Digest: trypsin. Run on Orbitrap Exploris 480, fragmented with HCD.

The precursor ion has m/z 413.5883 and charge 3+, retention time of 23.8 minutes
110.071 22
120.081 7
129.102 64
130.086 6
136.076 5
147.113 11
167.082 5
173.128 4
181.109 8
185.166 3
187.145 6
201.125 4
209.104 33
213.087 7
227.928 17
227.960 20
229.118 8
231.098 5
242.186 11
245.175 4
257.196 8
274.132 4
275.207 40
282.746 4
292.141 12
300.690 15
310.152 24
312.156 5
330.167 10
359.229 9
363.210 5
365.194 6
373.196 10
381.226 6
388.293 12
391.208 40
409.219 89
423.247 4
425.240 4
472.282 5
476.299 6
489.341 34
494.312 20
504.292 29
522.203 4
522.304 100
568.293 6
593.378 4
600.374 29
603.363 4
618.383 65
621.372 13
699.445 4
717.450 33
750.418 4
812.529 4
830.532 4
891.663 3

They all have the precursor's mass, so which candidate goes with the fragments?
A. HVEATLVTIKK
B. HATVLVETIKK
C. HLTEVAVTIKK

Option B, HATVLVETIKK.

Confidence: almost certain
Peak assignments: 110.071 imm(H), 129.102 y1-H2O, 130.086 y1-NH3, 147.113 y1, 173.128 int(TV-CO), 181.109 a2, 201.125 int(TV), 209.104 b2, 213.087 int(ET-H2O), 229.118 int(VE), 231.098 int(ET), 242.186 int(IK), 245.175 y4(2+), 257.196 y2-H2O, 275.207 y2, 292.141 b3-H2O, 300.690 y5-H2O(2+), 310.152 b3, 312.156 int(VET-H2O), 330.167 int(VET), 359.229 y6(2+), 381.226 a4, 388.293 y3, 391.208 b4-H2O, 409.219 b4, 489.341 y4, 494.312 a5, 504.292 b5-H2O, 522.304 b5, 593.378 a6, 600.374 y5-H2O, 603.363 b6-H2O, 618.383 y5, 621.372 b6, 699.445 y6-H2O, 717.450 y6, 750.418 b7, 812.529 y7-H2O, 830.532 y7